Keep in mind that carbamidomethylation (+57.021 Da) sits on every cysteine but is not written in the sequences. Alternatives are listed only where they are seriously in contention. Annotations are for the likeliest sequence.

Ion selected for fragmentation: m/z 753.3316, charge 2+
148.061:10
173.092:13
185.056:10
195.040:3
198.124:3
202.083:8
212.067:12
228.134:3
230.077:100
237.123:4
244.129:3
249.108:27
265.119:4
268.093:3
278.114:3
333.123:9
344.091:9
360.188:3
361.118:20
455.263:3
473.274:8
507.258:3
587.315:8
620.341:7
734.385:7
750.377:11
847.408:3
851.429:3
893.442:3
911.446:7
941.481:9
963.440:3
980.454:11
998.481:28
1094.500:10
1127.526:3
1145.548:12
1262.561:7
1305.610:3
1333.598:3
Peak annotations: 148.061 = y1 +E, 249.108 = y2 +T, 911.446 = y8, 998.481 = y9 +S, 1145.548 = y10 +F, 230.077 = b2 +DN, 361.118 = b3 +M, 980.454 = b9, 1094.500 = b10 +N, 893.442 = y8-H2O, 212.067 = b2-H2O, 344.091 = b3-NH3, 202.083 = a2, 333.123 = a3, 228.134 = int(IN), 237.123 = int(YT-CO), 265.119 = int(YT), 278.114 = int(NY), 360.188 = int(SGSK)
Match: DNMFSGSKINYTE
Probability: 0.99
PTMs: none | Chemical formula: C64H96N16O24S | Calculated mass: 1504.6504 Da | Mass error: -1.2 ppm | Bond coverage: 8 of 12 | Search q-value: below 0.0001

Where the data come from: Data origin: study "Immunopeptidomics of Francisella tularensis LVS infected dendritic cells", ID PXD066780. Prep note: protease digestion skipped. These spectra were measured on Q Exactive.